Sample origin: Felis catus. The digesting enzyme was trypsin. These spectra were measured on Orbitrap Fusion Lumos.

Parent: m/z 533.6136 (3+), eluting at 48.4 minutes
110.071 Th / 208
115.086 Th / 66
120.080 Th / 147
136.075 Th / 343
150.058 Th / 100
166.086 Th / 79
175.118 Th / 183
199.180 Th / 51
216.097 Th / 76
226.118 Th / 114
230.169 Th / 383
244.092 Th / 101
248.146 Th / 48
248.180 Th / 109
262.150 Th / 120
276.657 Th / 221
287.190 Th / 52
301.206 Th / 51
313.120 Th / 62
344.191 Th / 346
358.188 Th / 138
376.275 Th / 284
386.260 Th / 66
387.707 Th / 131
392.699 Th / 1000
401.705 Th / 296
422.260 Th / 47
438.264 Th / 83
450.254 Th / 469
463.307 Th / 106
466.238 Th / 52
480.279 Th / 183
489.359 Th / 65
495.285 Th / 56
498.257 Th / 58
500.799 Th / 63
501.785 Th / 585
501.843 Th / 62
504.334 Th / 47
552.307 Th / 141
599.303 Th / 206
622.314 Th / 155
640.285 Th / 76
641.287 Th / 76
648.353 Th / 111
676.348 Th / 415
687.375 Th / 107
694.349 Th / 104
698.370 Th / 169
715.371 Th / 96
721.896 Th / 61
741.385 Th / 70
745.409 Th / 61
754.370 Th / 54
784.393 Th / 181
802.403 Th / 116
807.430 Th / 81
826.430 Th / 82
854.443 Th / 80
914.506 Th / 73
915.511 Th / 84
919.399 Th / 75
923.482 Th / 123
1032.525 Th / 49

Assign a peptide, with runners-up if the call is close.
(tmt)-GYPEPQVTWHR
Reliability: 0.99

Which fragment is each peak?
110.071: H immonium | 136.075: Y immonium | 175.118: y1 | 230.169: cleaved tag | 287.190: b1 | 422.260: a2 | 450.254: b2 | 498.257: y3 | 599.303: y4 | 648.353: a4 | 676.348: b4 | 698.370: y5 | 826.430: y6 | 923.482: y7

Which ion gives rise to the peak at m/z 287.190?
m/z 287.190 is due to b1, that is, the first residue (G), charge 1+.

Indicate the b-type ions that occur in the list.
b1, b2 and b4.

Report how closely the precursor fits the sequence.
The calculated m/z is 533.6141, so the error is -0.9 ppm.